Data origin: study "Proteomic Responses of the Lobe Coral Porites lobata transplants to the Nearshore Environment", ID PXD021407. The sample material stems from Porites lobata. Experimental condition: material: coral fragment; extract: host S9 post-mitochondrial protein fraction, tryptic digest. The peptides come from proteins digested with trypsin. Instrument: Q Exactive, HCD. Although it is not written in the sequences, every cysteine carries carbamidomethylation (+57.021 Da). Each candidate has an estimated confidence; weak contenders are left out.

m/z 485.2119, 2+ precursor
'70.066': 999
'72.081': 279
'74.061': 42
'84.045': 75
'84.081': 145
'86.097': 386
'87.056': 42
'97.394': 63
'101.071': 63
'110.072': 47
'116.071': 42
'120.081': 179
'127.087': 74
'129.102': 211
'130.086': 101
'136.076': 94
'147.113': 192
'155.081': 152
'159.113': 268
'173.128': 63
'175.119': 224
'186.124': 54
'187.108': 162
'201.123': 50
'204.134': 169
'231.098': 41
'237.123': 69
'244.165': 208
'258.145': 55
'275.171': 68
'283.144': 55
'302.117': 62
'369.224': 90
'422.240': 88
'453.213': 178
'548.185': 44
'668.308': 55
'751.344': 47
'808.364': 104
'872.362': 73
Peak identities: 70.066 is P immonium, 129.102 is y1-H2O, 147.113 is y1, 120.081 is F immonium, 453.213 is prec-CH4SO 2+, 204.134 is y2, 187.108 is y2-NH3, 155.081 is b2, 84.081 is K-NH3 immonium, 808.364 is y8-CH4SO, 130.086 is y1-NH3, 422.240 is y4, 127.087 is a2, 872.362 is y8, 275.171 is y3, 302.117 is b3, 668.308 is y6, 258.145 is y3-NH3, 186.124 is y2-H2O, 751.344 is y7-CH4SO, 548.185 is b5
Putative IDs:
  PGM[+15.9949]MDFAGK (98%)
Theoretical neutral mass: 968.4096 Da
Precursor mass error: -0.3 ppm
Explained intensity: 59%
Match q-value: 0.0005
Observed mass: 968.409 Da